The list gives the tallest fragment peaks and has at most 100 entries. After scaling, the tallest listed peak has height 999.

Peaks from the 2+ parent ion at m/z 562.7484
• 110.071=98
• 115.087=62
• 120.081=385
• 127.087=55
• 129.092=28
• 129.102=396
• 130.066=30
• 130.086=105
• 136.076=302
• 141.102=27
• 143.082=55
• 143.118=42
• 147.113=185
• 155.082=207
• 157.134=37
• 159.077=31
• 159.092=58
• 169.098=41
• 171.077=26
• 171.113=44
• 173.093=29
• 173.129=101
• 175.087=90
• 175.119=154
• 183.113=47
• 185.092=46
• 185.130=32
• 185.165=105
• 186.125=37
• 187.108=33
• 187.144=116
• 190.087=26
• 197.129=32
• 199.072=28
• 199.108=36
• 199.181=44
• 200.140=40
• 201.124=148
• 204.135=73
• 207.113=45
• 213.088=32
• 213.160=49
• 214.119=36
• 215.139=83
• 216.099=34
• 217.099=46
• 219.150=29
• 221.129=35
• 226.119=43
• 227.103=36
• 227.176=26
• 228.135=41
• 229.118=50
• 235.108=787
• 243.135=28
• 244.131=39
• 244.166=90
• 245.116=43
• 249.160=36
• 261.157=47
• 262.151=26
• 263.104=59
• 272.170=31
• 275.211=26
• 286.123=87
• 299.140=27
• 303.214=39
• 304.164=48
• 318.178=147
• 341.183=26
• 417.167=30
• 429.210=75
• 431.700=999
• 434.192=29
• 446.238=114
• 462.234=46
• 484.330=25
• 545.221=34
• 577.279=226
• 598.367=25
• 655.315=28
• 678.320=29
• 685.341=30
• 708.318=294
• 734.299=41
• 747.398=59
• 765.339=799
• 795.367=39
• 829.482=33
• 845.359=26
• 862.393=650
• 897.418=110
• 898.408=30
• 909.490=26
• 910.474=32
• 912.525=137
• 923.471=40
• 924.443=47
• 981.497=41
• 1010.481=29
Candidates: {"DFPGMMQGGGK": 0.99}
Modifications: none
Elemental formula: C47H73N13O15S2
Monoisotopic mass: 1123.4791 Da
Order not shown by the fragments: D1-F2
Peaks accounted for:
immonium F: 120.081
internal PG-CO: 127.087
y1-H2O: 129.102
y1-NH3: 130.086
y1: 147.113
internal PG: 155.082
y2-H2O: 186.125
y2-NH3: 187.108
y2: 204.135
a2: 235.108
y3-NH3: 244.131
y3: 261.157
b2: 263.104
internal PGM: 286.123
y4: 318.178
internal PGMM: 417.167
y5-NH3: 429.210
y9++: 431.700
y5: 446.238
internal PGMMQ: 545.221
y6: 577.279
y7: 708.318
y8: 765.339
y9-NH3: 845.359
y9: 862.393

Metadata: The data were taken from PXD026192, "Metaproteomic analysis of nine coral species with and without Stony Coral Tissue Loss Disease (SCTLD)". Sample details: organism: Pseudodiploria clivosa; material: coral nubbin (tissue with skeleton). The proteins were cleaved with trypsin. Acquisition was done on Orbitrap Fusion Lumos.